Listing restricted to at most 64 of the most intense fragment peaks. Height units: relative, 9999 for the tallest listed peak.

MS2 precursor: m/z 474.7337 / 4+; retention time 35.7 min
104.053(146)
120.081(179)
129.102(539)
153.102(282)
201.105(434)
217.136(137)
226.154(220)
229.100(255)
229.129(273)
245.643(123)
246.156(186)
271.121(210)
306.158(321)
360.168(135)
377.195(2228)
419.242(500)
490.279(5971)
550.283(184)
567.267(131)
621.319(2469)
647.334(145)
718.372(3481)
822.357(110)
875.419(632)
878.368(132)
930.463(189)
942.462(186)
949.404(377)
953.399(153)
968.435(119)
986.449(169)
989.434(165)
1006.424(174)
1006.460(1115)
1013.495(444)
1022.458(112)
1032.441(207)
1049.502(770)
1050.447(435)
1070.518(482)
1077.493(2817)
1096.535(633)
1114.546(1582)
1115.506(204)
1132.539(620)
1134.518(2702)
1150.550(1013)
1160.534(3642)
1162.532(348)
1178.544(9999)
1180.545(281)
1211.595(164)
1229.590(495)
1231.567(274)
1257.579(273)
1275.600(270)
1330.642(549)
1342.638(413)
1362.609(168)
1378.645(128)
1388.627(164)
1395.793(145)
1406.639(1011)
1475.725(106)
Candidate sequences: {"KPM[Oxidation]SQMRMATPMLMRA": 0.60, "KPMSQM[Oxidation]RMATPMLMRA": 0.30, "KPMSQMRM[Oxidation]ATPMLMRA": 0.10}
Positional isomers that this scan does not fully resolve.
What each peak is (best match):
1178.544: b10
490.279: y4
1160.534: b10-H2O
718.372: y6
1077.493: b9
621.319: y5
377.195: y3
1114.546: b10-CH4SO
1006.460: b8
1150.550: a10
1406.639: b12
1049.502: a9
875.419: b7
1013.495: b9-CH4SO
201.105: PM-CO internal
1342.638: b12-CH4SO
229.129: y2-NH3
1257.579: b11-H2O
1275.600: b11
229.100: PM internal
226.154: b2
246.156: y2
942.462: b8-CH4SO
989.434: b8-NH3
1211.595: b11-CH4SO
1388.627: b12-H2O
104.053: immonium M
1378.645: a12
245.643: y4 2+

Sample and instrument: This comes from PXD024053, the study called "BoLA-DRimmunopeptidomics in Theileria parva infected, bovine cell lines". Sample: Bos taurus. The spectra come from peptides that were not subjected to protease digestion.